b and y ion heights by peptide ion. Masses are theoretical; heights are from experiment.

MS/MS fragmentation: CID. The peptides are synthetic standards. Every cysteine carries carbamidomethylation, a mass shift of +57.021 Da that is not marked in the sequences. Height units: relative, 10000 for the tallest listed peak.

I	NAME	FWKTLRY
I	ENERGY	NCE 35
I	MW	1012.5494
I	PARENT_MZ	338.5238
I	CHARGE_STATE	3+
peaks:
169.595(230) y2++; 182.081(460) y1+
226.137(575) y3++; 231.629(230) b3++
276.661(575) y4++; 282.152(460) b4++
334.155(230) b2+; 416.745(1265) b6++
433.748(10000) y6++; 451.266(1954) y3+
462.250(460) b3+; 552.314(1609) y4+
563.298(230) b4+; 680.409(115) y5+

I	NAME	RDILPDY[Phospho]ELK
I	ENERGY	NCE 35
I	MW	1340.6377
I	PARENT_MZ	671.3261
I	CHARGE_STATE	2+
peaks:
260.197(2100) y2+; 272.135(2700) b2+
385.219(3401) b3+; 389.239(200) y3+
477.210(400) b7++; 498.303(10000) b4+
541.731(400) b8++; 595.356(300) b5+
598.273(200) b9++; 632.269(6602) y4+
710.383(6401) b6+; 747.296(600) y5+
844.349(8301) y6+; 953.413(1200) b7+
957.433(5498) y7+; 1070.517(2100) y8+
1082.455(9399) b8+; 1185.544(300) y9+
1195.539(5698) b9+

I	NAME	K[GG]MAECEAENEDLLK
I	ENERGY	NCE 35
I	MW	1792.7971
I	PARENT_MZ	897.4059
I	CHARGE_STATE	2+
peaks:
260.197(300) y2+; 373.281(2300) y3+
374.186(2500) b2+; 445.223(2200) b3+
466.240(100) y8++; 488.308(1700) y4+
532.213(300) b8++; 574.265(2000) b4+
589.234(200) b9++; 610.777(200) y10++
617.350(800) y5+; 653.756(600) b10++
675.298(300) y11++; 710.817(1100) y12++
731.393(2900) y6+; 734.296(1500) b5+
767.811(900) b12++; 776.337(1400) y13++
824.353(1000) b13++; 860.436(3101) y7+
863.339(6602) b6+; 931.473(4199) y8+
934.376(1300) b7+; 1060.516(2300) y9+
1063.418(1899) b8+; 1177.461(900) b9+
1220.546(5000) y10+; 1306.504(1400) b10+
1349.589(3899) y11+; 1420.626(10000) y12+
1421.531(6699) b11+; 1534.615(1300) b12+
1551.667(800) y13+; 1647.699(2000) b13+

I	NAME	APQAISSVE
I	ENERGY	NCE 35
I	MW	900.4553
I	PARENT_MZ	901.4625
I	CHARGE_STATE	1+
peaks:
297.156(1694) b3+; 368.193(2034) b4+
481.277(6777) b5+; 534.277(170) y5+
568.309(3220) b6+; 605.314(1526) y6+
655.341(2712) b7+; 733.373(508) y7+
754.409(10000) b8+; 830.425(339) y8+

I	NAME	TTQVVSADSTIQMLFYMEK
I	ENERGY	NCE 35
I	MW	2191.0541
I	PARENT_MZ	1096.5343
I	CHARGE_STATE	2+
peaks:
407.196(2174) y3+; 430.230(2391) b4+
529.298(2610) b5+; 570.259(7393) y4+
601.801(870) y9++; 616.330(1087) b6+
652.325(870) y10++; 687.367(2610) b7+
695.841(652) y11++; 717.328(10000) y5+
753.354(1957) y12++; 788.873(1522) y13++
802.394(2610) b8+; 830.412(4565) y6+
832.389(3262) y14++; 881.923(1305) y15++
889.426(2391) b9+; 931.457(6089) y16++
961.452(9565) y7+; 990.474(2391) b10+
995.487(2174) y17++; 1046.010(1522) y18++
1103.558(435) b11+; 1202.595(4783) y9+
1231.616(1740) b12+; 1303.642(2827) y10+
1362.657(2610) b13+; 1390.675(5000) y11+
1475.741(3696) b14+; 1505.701(9346) y12+
1576.739(3479) y13+; 1622.809(1957) b15+
1663.771(9131) y14+; 1762.839(2610) y15+
1785.873(2391) b16+; 1861.907(1087) y16+

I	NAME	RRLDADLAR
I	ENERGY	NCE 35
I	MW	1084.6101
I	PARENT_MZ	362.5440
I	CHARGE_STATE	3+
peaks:
157.108(400) b2++; 175.119(1700) y1+
213.650(100) b3++; 246.156(800) y2+
271.164(10000) b4++; 306.682(400) b5++
313.210(200) b2+; 359.240(200) y3+
420.738(1000) b7++; 456.257(2300) b8++
465.262(600) y8++; 474.267(700) y4+
545.304(2700) y5+

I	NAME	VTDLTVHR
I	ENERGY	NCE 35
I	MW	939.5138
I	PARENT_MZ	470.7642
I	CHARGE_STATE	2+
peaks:
175.119(3701) y1+; 201.123(2600) b2+
256.651(400) y4++; 312.178(3101) y2+
313.193(1700) y5++; 316.150(2800) b3+
370.706(6099) y6++; 383.708(600) b7++
411.246(4500) y3+; 421.230(7900) y7++
429.234(1600) b4+; 512.294(10000) y4+
530.282(900) b5+; 625.378(3799) y5+
629.350(400) b6+; 740.405(8301) y6+
766.409(2800) b7+; 841.453(900) y7+

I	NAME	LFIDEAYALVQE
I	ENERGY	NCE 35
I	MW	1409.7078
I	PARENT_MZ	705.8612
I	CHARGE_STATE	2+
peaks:
261.160(435) b2+; 276.119(2610) y2+
374.244(870) b3+; 375.187(3914) y3+
488.271(5220) y4+; 489.271(1305) b4+
559.309(5220) y5+; 618.313(3914) b5+
689.350(10000) b6+; 722.372(2610) y6+
793.409(2610) y7+; 852.414(6089) b7+
922.452(1740) y8+; 923.451(3914) b8+
1036.535(8262) b9+; 1037.479(3914) y9+
1135.603(9565) b10+; 1150.563(870) y10+
1263.662(1740) b11+

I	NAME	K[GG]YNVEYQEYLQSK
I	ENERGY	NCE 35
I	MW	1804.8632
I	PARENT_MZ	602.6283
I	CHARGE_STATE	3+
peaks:
234.145(1200) y2+; 310.164(200) b4++
319.679(300) y5++; 362.203(2000) y3+
374.685(1300) b5++; 384.200(100) y6++
406.208(700) b2+; 448.230(2400) y7++
456.217(3401) b6++; 475.287(3799) y4+
520.251(7202) b3+; 529.761(6099) y8++
584.767(10000) b8++; 594.283(900) y9++
619.320(2100) b4+; 638.351(6401) y5+
643.817(400) y10++; 666.299(2700) b9++
700.838(600) y11++; 722.841(4299) b10++
748.362(6001) b5+; 767.393(6699) y6+
782.370(200) y12++; 786.870(4900) b11++
830.386(1100) b12++; 895.452(2300) y7+
911.426(1700) b6+; 1039.484(600) b7+
1058.515(700) y8+; 1168.527(300) b8+

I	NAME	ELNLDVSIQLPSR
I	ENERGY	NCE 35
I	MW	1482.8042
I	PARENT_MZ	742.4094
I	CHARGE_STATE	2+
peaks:
243.134(300) b2+; 357.177(500) b3+
359.204(3701) y3+; 400.735(300) y7++
450.269(200) y8++; 470.261(1899) b4+
472.288(200) y4+; 507.783(900) y9++
564.325(300) y10++; 585.288(200) b5+
600.346(200) y5+; 621.346(200) y11++
684.356(600) b6+; 713.430(1000) y6+
800.462(100) y7+; 884.472(200) b8+
899.531(100) y8+; 1012.531(100) b9+
1014.558(10000) y9+; 1125.615(3601) b10+
1127.642(100) y10+; 1222.668(200) b11+
1309.700(2400) b12+; 1354.769(100) y12+

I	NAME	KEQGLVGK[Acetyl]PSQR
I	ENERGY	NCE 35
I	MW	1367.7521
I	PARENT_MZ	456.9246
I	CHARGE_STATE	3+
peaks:
244.135(1899) y4++; 328.192(300) b6++
329.188(200) y5++; 356.703(200) b7++
357.698(2000) y6++; 386.203(300) b3+
390.210(300) y3+; 407.233(1200) y7++
441.756(10000) b8++; 443.225(100) b4+
487.262(9102) y4+; 490.282(100) b9++
492.285(200) y9++; 556.309(1200) b5+
597.828(100) b11++; 655.377(1200) b6+
657.368(200) y5+; 712.399(100) b7+
714.389(600) y6+; 882.504(700) b8+

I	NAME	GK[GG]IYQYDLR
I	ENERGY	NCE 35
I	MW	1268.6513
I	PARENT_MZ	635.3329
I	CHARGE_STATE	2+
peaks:
283.650(400) y4++; 288.203(5200) y2+
288.661(400) b4++; 300.167(1899) b2+
403.230(1100) y3+; 413.251(4600) b3+
429.211(100) y6++; 548.277(300) b8++
566.293(3301) y4+; 576.314(2100) b4+
606.822(1400) y8++; 694.352(3101) y5+
704.373(1700) b5+; 857.415(10000) y6+
867.436(1100) b6+; 970.499(7202) y7+
982.463(4399) b7+; 1095.547(800) b8+